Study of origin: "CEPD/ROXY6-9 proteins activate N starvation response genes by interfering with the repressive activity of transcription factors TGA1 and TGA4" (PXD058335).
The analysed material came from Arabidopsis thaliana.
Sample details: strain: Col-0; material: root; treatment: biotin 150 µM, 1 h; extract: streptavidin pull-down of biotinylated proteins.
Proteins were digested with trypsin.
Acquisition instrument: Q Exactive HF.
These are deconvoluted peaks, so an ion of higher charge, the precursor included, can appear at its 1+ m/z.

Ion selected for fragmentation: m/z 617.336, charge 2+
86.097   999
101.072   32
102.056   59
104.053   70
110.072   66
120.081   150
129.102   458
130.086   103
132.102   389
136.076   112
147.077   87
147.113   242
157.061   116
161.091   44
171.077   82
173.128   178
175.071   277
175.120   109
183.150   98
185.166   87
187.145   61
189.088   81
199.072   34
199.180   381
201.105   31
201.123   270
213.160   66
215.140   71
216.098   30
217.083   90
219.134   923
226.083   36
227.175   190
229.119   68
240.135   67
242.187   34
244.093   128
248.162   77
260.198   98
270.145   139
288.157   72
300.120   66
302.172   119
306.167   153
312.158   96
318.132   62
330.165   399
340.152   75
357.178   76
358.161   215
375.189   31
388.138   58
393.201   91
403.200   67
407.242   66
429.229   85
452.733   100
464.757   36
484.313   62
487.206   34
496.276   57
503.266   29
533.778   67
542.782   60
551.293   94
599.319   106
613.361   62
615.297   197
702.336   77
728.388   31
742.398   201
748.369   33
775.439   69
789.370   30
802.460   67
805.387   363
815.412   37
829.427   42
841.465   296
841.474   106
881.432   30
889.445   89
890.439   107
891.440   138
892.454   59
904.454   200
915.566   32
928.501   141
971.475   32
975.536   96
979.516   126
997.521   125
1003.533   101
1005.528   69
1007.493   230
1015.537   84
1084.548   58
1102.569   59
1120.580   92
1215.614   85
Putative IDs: {"ILKEEEVSSSL": "99%"}
PTMs: none; Elemental formula: C53H92N12O21; Theoretical neutral mass: 1232.6500 Da; Bond coverage: 9 of 10; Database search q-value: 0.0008; Peptide ends: one end was not made by the enzyme; Order taken from the database: K3-E4
Ion assignments: 86.097 (Imm-L/I), 102.056 (Imm-E), 132.102 (y1), 199.180 (a2), 201.123 (y2-18), 219.134 (y2), 227.175 (b2), 288.157 (y3-18), 306.167 (y3), 340.152 (internal-EEV-18), 358.161 (internal-EEV), 375.189 (y4-18), 388.138 (internal-EEE), 393.201 (y4), 464.757 (b8(2+)), 484.313 (b4), 487.206 (internal-EEEV), 542.782 (b10-18(2+)), 613.361 (b5), 742.398 (b6), 841.465 (b7), 928.501 (b8), 997.521 (b9-18), 1007.493 (y9), 1015.537 (b9), 1084.548 (b10-18), 1102.569 (b10), 1120.580 (y10)